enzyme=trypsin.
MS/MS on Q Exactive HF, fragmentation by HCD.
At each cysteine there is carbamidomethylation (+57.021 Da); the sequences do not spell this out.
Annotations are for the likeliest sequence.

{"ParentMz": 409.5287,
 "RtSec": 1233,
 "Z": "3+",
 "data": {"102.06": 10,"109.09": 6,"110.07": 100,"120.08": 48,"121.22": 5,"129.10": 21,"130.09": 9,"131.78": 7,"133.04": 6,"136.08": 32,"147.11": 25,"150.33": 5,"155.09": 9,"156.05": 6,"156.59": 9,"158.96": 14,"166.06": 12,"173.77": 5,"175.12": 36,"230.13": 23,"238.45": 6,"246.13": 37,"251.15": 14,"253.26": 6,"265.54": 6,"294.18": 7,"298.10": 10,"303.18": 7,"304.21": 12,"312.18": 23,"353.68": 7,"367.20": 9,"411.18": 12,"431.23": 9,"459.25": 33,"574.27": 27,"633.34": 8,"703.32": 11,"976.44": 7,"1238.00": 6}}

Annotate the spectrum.
- 175.12: y1
- 312.18: y2
- 156.59: y2²⁺
- 459.25: y3
- 230.13: y3²⁺
- 574.27: y4
- 703.32: y5
- 976.44: y7
- 251.15: b2
- 411.18: b3
- 298.10: int HC
- 102.06: immonium E
- 110.07: immonium H
- 120.08: immonium F
- 133.04: immonium C(cam)

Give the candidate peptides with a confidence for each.
IHCIEDFHR (very strong, 99%)